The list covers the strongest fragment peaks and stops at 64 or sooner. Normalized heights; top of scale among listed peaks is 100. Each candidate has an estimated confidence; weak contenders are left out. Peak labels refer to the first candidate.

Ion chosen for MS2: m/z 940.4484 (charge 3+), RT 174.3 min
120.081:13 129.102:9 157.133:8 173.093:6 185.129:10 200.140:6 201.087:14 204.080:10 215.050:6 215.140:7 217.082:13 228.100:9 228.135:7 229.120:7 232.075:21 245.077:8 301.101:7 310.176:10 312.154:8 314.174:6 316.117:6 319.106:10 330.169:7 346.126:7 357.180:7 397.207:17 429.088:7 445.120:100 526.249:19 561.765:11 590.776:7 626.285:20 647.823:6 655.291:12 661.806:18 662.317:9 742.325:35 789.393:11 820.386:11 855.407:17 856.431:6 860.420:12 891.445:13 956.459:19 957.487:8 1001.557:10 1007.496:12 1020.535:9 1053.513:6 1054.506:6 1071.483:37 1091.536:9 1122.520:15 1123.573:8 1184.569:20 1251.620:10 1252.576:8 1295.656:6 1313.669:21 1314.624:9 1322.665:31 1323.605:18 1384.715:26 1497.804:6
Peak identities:
| m/z | ion |
|---|---|
| 310.176 | y(2) |
| 397.207 | y(3) |
| 526.249 | y(4) |
| 655.291 | y(5) |
| 742.325 | y(6) |
| 855.407 | y(7) |
| 956.459 | y(8) |
| 1071.483 | y(9) |
| 1184.569 | y(10) |
| 232.075 | b(2) |
| 319.106 | b(3) |
| 789.393 | b(7) |
| 860.420 | b(8) |
| 1007.496 | b(9) |
| 1122.520 | b(10) |
| 561.765 | b(10)^2 |
| 626.285 | b(11)^2 |
| 661.806 | b(12)^2 |
| 129.102 | y(1)-18 |
| 204.080 | a(2) |
| 157.133 | int. LA-28 |
| 173.093 | int. TA |
| 185.129 | int. LA |
| 201.087 | int. EA |
| 215.140 | int. TL |
| 217.082 | int. DT |
| 229.120 | int. LD |
| 245.077 | int. DE |
| 346.126 | int. SEE |
| 120.081 | immonium F |
Candidate: AC(cam)SLAK(cam)TAFDEAIAELDTLSEESYK
Confidence: 0.70
Neutral mass: 2818.323 Da

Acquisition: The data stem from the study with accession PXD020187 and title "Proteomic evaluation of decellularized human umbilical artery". Taxon: Homo sapiens. Sample conditions: material: umbilical artery; treatment: native (not decellularized). Peptides were generated by digestion with trypsin. Tandem mass spectra were obtained on LTQ by means of HCD fragmentation.